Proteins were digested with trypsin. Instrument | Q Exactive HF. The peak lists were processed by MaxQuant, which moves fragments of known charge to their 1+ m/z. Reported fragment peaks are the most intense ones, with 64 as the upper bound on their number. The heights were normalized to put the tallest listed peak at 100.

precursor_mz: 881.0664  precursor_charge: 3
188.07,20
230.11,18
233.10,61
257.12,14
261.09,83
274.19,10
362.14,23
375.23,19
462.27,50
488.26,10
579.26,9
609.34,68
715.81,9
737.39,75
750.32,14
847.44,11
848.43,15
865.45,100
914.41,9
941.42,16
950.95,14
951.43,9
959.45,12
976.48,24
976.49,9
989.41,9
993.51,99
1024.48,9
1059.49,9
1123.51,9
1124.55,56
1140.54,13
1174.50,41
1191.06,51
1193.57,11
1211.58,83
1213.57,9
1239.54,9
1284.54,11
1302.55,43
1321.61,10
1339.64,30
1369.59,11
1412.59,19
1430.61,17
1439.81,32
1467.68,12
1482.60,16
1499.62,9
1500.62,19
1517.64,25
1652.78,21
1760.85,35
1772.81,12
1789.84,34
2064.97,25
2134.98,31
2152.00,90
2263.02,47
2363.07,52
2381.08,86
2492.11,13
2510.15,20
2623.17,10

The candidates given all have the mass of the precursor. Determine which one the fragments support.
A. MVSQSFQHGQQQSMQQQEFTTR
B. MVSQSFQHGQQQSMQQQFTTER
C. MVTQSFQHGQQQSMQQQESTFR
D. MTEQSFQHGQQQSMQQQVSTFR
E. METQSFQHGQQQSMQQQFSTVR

Candidate E: METQSFQHGQQQSMQQQFSTVR.

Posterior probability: 99%
What each peak is: y2 at 274.19 | y3 at 375.23 | y4 at 462.27 | y5 at 609.34 | y6 at 737.39 | y7 at 865.45 | y8 at 993.51 | y9 at 1124.55 | y10 at 1211.58 | y11 at 1339.64 | y12 at 1467.68 | y14 at 1652.78 | y15 at 1789.84 | y16(2+) at 959.45 | y17 at 2064.97 | y18 at 2152.00 | y19(2+) at 1140.54 | y20 at 2381.08 | y20(2+) at 1191.06 | y21 at 2510.15 | b2 at 261.09 | b3 at 362.14 | b8 at 989.41 | b10 at 1174.50 | b11 at 1302.55 | b12 at 1430.61 | b12(2+) at 715.81 | b13 at 1517.64 | y7-H2O at 847.44 | y7-NH3 at 848.43 | y8-NH3 at 976.48 | y8-H2O(2+) at 488.26 | y10-H2O at 1193.57 | y15-NH3 at 1772.81 | y16-NH3(2+) at 950.95 | y17-NH3(2+) at 1024.48 | y18-NH3 at 2134.98 | y19-NH3 at 2263.02 | y20-H2O at 2363.07 | b11-H2O at 1284.54 | b12-H2O at 1412.59 | b13-H2O at 1499.62 | b13-NH3 at 1500.62 | b13-H2O(2+) at 750.32 | a2 at 233.10 | int TQ at 230.11 | int QQ at 257.12